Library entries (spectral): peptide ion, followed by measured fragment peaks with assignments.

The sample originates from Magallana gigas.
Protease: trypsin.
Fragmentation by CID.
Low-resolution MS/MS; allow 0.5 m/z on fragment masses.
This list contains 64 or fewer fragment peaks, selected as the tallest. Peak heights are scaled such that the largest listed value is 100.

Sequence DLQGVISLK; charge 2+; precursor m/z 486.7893
```text
ion at 185.13, 3
ion at 201.14, 26 <a2>
ion at 229.15, 24 <b2>
ion at 260.27, 4 <y2>
ion at 271.30, 7
ion at 272.28, 6
ion at 339.24, 6 <b3-18>
ion at 347.36, 26 <y3>
ion at 357.26, 19 <b3>
ion at 363.97, 14 <y7-18^2>
ion at 371.36, 7
ion at 372.86, 60 <y7^2>
ion at 385.35, 3
ion at 414.30, 5 <b4>
ion at 424.60, 5
ion at 429.40, 4
ion at 440.14, 4
ion at 441.38, 6
ion at 450.11, 3
ion at 451.00, 5
ion at 452.11, 4
ion at 453.32, 3
ion at 458.41, 4
ion at 459.36, 4
ion at 460.39, 34 <y4>
ion at 465.18, 4
ion at 466.02, 3
ion at 468.34, 13
ion at 469.33, 11
ion at 470.41, 6
ion at 471.86, 9
ion at 472.71, 4
ion at 474.43, 4
ion at 475.13, 5
ion at 477.60, 40 <precursor-18^2>
ion at 478.40, 26
ion at 480.16, 6
ion at 496.25, 3 <b5-17>
ion at 513.29, 21 <b5>
ion at 538.29, 3
ion at 559.41, 7 <y5>
ion at 567.53, 3
ion at 570.96, 3
ion at 581.57, 4
ion at 586.65, 6
ion at 587.57, 3
ion at 600.26, 3
ion at 601.42, 16
ion at 608.40, 3 <b6-18>
ion at 616.44, 100 <y6>
ion at 617.39, 12 <y6 M+1>
ion at 626.38, 20 <b6>
ion at 636.48, 31
ion at 637.52, 8
ion at 671.72, 3
ion at 672.51, 3
ion at 687.45, 3
ion at 688.47, 3
ion at 695.50, 3 <b7-18>
ion at 713.40, 4 <b7>
ion at 727.50, 4 <y7-17>
ion at 744.49, 67 <y7>
ion at 745.48, 10 <y7 M+1>
ion at 808.53, 4 <b8-18>
```
Confidence: 99%